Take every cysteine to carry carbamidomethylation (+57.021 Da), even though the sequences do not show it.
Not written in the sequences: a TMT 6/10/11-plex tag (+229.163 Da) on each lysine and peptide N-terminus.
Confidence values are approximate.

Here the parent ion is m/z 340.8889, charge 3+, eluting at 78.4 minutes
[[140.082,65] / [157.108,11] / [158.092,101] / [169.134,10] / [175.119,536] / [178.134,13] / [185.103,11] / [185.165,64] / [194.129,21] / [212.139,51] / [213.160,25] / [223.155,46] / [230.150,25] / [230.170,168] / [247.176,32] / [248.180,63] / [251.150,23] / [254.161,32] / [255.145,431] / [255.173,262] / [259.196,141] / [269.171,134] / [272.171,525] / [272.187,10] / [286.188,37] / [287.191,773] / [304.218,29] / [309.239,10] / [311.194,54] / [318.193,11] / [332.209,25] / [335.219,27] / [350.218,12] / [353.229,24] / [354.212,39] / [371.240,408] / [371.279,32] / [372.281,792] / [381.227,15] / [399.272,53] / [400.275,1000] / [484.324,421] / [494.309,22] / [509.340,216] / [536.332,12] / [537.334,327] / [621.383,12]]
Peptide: GLHIVPR (very high, 99%)
Formula: C44[13C]4H82N13[15N]O10 | Theoretical neutral mass: 1019.6443 Da | Mass error: +0.6 ppm | Explained intensity: 88% | Protein match: Chitinase domain-containing protein 1 (CHID1, Q9BWS9) | Position in protein: 143-149 | Observed mass: 1019.645 Da | Stretches of unproven order: none
Annotation:
b2	400.275
a2	372.281
b1	287.191
y1	175.119
y2	272.171
y2-NH3	255.145
y4	484.324
y3	371.240
b3	537.334
a3	509.340
intact tag	230.170
a1	259.196
b3 2+	269.171
y1-NH3	158.092
int IV-CO	185.165
y5 2+	311.194
int LH-CO	223.155
y3-NH3	354.212
y2-H2O	254.161
int IV	213.160
y3-H2O	353.229
int LH	251.150
y5	621.383
int HIV	350.218
y1-H2O	157.108

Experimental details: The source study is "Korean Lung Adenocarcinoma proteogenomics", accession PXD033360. The sample material stems from Homo sapiens. Experimental condition: material: lung tissue; clinical group: never-smoker lung adenocarcinoma without EGFR or ALK alteration; extract: tryptic peptides, high-pH reversed-phase fraction, global proteome; fraction: 12. Digestion protease: trypsin. Spectra were acquired by HCD fragmentation; the instrument was Q Exactive.